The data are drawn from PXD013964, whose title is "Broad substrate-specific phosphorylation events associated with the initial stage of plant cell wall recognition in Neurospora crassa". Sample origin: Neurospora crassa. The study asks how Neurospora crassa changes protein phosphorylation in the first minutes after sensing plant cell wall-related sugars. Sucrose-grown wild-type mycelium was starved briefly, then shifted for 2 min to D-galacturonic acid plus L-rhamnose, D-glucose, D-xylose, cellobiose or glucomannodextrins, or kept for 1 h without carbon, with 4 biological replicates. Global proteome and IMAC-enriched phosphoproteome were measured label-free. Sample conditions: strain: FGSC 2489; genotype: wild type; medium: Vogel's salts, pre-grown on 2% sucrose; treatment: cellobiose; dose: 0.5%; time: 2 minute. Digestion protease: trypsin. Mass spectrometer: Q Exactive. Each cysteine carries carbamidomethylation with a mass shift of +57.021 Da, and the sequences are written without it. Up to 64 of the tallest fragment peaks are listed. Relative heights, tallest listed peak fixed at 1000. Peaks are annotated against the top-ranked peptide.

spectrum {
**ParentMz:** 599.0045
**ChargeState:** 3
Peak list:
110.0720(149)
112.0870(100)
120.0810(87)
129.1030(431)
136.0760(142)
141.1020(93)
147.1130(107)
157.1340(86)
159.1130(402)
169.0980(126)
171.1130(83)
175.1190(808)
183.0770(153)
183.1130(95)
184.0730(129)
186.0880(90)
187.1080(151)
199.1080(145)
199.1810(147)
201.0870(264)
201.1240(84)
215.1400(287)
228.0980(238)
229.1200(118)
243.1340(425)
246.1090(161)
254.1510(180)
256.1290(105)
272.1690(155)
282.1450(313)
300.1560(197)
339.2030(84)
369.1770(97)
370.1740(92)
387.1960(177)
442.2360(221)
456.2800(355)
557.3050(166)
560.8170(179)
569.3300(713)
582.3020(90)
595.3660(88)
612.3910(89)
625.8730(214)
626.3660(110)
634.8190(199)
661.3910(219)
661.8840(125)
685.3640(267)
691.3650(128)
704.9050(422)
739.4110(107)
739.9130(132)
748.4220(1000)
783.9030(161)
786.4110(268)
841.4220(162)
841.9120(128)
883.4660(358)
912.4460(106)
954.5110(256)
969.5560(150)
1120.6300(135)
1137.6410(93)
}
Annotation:
y1+ +R	175.1190
y5+	612.3910
y8++ +GNK	456.2800
y10+ +PE	1137.6410
y10++	569.3300
y11++ +L	625.8730
y12++ +A	661.3910
y13++ +S	704.9050
y14++ +S	748.4220
b2+ +[Acetyl]-AS	201.0870
b3+ +V	300.1560
y5-NH3+	595.3660
y10-NH3+	1120.6300
y10-NH3++	560.8170
y14-H2O++	739.4110
y14-NH3++	739.9130
b2-H2O+	183.0770
b3-H2O+	282.1450
b4-H2O+	369.1770
internal-PA-CO	141.1020
internal-SV-CO	159.1130
internal-PA	169.0980
internal-SV	187.1080
internal-SSA-H2O	228.0980
internal-SSA	246.1090
immonium R-NH3	112.0870
Call: [Acetyl]-ASVSSALPEGNKPALRR
Assignment confidence: probable
Modified residues: acetylation on the N-terminus | Precursor error: +9.4 ppm | Explained intensity: 52% | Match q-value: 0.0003 | Protein match: Delta-12 fatty acid desaturase (ods, Q7S463) | Position in protein: 2-18